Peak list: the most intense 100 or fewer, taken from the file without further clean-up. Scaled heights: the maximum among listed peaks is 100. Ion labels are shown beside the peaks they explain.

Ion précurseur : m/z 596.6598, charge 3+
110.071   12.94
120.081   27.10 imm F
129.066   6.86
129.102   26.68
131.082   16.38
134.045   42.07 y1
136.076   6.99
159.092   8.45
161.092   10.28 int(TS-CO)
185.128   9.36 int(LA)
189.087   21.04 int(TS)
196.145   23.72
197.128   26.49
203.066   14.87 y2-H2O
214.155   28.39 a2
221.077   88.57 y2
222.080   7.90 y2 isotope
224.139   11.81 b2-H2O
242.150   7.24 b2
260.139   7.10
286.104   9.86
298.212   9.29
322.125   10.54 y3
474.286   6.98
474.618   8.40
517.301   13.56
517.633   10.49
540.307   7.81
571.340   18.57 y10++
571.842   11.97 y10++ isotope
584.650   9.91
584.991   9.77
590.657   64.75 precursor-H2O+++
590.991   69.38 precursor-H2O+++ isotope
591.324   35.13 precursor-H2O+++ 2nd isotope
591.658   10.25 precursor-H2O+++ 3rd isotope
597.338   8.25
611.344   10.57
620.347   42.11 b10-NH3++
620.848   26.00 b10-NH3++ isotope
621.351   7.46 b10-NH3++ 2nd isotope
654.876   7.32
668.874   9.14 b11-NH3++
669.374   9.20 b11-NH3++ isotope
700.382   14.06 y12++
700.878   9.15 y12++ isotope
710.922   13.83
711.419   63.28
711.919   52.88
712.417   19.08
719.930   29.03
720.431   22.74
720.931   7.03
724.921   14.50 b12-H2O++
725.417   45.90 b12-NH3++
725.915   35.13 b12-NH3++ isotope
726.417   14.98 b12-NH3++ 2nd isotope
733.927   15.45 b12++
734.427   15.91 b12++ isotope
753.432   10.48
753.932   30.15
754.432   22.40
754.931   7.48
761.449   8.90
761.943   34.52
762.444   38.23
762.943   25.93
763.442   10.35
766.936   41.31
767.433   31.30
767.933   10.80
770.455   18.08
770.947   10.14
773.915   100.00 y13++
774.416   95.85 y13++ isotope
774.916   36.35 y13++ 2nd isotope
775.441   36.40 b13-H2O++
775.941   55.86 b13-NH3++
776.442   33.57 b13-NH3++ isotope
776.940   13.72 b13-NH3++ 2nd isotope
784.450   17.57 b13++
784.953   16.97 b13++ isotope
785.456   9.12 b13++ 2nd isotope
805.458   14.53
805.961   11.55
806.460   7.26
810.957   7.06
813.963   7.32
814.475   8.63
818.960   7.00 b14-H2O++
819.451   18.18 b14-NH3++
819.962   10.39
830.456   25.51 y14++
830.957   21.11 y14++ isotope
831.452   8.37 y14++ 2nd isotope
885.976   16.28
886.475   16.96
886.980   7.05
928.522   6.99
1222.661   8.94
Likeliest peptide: QLFEELRRLAPITSD (99%)
PTMs: none
Calculated monoisotopic mass: 1786.9577 Da
Cleavages seen: 7 of 14
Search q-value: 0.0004
From protein: Pyruvate kinase PKM (PKM, P14618)
Location: 393-407
Organism: Homo sapiens
Residues the ladder does not order: L6-I12

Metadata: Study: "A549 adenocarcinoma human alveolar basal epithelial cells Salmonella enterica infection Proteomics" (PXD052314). Species listed for the study: Escherichia coli and Homo sapiens. The spectra come from peptides that were not subjected to protease digestion. Data were collected with HCD fragmentation on Orbitrap Exploris 480.